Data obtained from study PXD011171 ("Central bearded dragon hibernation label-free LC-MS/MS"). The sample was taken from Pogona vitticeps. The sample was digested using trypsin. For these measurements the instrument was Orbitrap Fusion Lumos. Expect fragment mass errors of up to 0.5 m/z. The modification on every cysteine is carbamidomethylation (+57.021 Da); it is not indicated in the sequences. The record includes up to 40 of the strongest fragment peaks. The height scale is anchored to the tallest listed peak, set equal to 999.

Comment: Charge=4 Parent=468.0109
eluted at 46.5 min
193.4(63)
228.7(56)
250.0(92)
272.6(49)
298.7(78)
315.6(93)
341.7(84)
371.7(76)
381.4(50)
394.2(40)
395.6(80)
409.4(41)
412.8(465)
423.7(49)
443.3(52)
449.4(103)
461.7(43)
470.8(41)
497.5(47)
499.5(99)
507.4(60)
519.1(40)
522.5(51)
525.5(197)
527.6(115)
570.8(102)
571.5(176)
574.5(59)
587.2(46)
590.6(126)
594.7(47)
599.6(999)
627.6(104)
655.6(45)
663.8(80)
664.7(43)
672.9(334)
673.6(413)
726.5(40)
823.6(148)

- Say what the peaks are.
  499.5 is y(4) | 627.6 is y(5) +K | 726.5 is y(6) +V | 823.6 is y(7) +P | 527.6 is y(9)²⁺ +DD | 570.8 is y(10)²⁺ +S | 599.6 is y(11)²⁺ +G | 672.9 is y(12)²⁺ +F | 449.4 is y(12)³⁺ | 525.5 is b(5) | 590.6 is y(11)-H2O²⁺ | 507.4 is b(5)-H2O | 655.6 is b(6)-NH3 | 497.5 is a(5)

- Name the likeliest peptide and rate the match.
  VQSPIFGSDDPVKKVPR (prob. 99%)

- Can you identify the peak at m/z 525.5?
  The ion observed at m/z 525.5 is b(5). It represents the first 5 residues (VQSPI), charge 1+.

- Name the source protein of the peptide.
  Secernin-1 (SCRN1, A0A6J0SI37), residues 320 to 336.